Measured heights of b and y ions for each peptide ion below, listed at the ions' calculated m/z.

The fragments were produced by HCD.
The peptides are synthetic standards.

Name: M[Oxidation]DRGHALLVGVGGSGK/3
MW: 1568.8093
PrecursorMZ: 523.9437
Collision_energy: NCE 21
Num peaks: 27
147.113 1 y1
307.129 6 b5(2+)
330.687 4 y8(2+)
342.648 26 b6(2+)
348.188 2 y4
387.229 3 y9(2+)
399.190 67 b7(2+)
405.209 12 y5
443.771 1 y10(2+)
455.732 100 b8(2+)
504.278 11 y6
505.266 62 b9(2+)
533.777 24 b10(2+)
561.299 73 y7
583.311 10 b11(2+)
611.822 4 b12(2+)
613.251 6 b5
640.332 2 b13(2+)
654.381 1 y14(2+)
660.367 53 y8
684.288 5 b6
712.359 1 b15(2+)
773.452 32 y9
797.372 5 b7
886.536 7 y10
910.456 3 b8
957.573 2 y11

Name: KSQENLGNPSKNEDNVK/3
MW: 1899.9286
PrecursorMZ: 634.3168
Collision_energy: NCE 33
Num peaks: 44
147.113 56 y1
216.134 15 b2
246.181 14 y2
294.143 5 b5(2+)
344.193 6 b3
350.685 4 b6(2+)
360.224 29 y3
379.196 4 b7(2+)
423.719 12 y7(2+)
436.217 5 b8(2+)
467.235 10 y8(2+)
473.235 9 b4
475.251 16 y4
484.743 2 b9(2+)
515.762 100 y9(2+)
572.783 11 y10(2+)
587.278 23 b5
592.307 2 b11(2+)
601.294 18 y11(2+)
604.294 16 y5
649.328 5 b12(2+)
657.836 8 y12(2+)
700.362 19 b6
713.850 6 b13(2+)
714.857 18 y13(2+)
718.337 75 y6
757.384 28 b7
771.363 25 b14(2+)
779.379 21 y14(2+)
828.385 25 b15(2+)
843.408 21 y15(2+)
846.432 35 y7
871.427 63 b8
877.919 18 b16(2+)
886.924 71 y16(2+)
933.464 22 y8
968.480 1 b9
1030.516 48 y9
1055.512 10 b10
1144.559 4 y10
1201.581 13 y11
1297.650 1 b12
1314.665 2 y12
1541.719 1 b14

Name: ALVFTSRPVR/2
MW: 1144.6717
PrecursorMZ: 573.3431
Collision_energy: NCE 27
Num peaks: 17
175.119 100 y1
185.128 80 b2
284.197 46 b3
307.690 5 y5(2+)
358.214 5 y6(2+)
371.240 45 y3
431.748 21 y7(2+)
481.283 47 y8(2+)
527.341 4 y4
532.313 4 b5
537.825 13 y9(2+)
614.373 4 y5
715.421 29 y6
775.446 30 b7
862.489 31 y7
961.558 9 y8
971.567 67 b9

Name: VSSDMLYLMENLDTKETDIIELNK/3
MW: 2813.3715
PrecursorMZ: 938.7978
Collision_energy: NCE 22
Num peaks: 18
187.108 25 b2
261.156 10 y2
374.240 11 y3
389.167 15 b4
503.282 11 y4
520.207 16 b5
633.291 22 b6
709.872 11 y12(2+)
796.355 16 b7
887.957 31 y15(2+)
909.439 15 b8
953.477 54 y16(2+)
1010.019 67 y17(2+)
1091.551 100 y18(2+)
1148.093 45 y19(2+)
1213.613 18 y20(2+)
1271.127 17 y21(2+)
1314.643 38 y22(2+)

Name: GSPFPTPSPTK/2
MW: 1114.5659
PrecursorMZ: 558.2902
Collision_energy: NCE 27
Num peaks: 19
145.061 3 b2
147.113 1 y1
242.114 5 b3
248.160 1 y2
345.213 3 y3
364.203 12 y7(2+)
389.182 6 b4
432.245 1 y4
437.737 3 y8(2+)
486.263 47 y9(2+)
529.298 11 y5
529.779 1 y10(2+)
587.282 1 b6
630.346 4 y6
727.398 100 y7
771.367 1 b8
874.467 10 y8
969.468 1 b10
971.520 7 y9